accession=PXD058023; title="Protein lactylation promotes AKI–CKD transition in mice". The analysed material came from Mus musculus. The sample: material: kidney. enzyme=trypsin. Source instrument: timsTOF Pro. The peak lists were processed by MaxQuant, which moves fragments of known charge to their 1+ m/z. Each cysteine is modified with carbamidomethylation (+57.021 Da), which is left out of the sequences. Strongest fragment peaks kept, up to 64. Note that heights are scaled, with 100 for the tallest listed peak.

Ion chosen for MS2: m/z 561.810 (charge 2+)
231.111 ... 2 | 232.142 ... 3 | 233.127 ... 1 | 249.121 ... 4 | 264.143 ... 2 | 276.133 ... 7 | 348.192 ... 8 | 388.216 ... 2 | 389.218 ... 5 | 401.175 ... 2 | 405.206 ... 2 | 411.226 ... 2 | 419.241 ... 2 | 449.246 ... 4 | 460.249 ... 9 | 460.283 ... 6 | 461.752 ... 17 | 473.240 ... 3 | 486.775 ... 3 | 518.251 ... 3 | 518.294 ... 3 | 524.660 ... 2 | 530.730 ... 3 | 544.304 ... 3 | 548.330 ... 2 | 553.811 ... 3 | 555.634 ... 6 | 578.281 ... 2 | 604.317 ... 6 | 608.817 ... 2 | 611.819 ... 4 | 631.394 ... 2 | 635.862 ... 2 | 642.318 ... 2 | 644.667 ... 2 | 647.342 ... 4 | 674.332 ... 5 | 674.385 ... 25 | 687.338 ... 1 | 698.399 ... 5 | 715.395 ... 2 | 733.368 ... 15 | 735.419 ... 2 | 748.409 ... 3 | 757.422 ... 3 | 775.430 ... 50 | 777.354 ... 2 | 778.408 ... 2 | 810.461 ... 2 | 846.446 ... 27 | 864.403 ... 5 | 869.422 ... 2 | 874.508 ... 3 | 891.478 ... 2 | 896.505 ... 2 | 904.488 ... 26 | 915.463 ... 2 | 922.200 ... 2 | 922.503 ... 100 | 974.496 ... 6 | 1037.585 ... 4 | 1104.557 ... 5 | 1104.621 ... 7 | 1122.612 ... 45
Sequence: SIFTK[+86.0368]DLGR, 90%
Modifications: hydroxyisobutyrylation on K5 | Calculated mass: 1121.6081 Da | Explained intensity: 63% | Bond coverage: 7 of 8 | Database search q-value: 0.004 | Taxon: Mus musculus | Termini: one end was not made by the enzyme
Peaks accounted for: internal-FT-H2O 231.111; y2 232.142; internal-FT 249.121; b3 348.192; y6++ 388.216; b4 449.246; y4 460.249; y7++ 461.752; y8++ 518.294; internal-FTK[+86.0368]D 578.281; y5 674.385; y6-H2O 757.422; y6 775.430; b6 778.408; b7 891.478; y7-H2O 904.488; y7 922.503; p 1122.612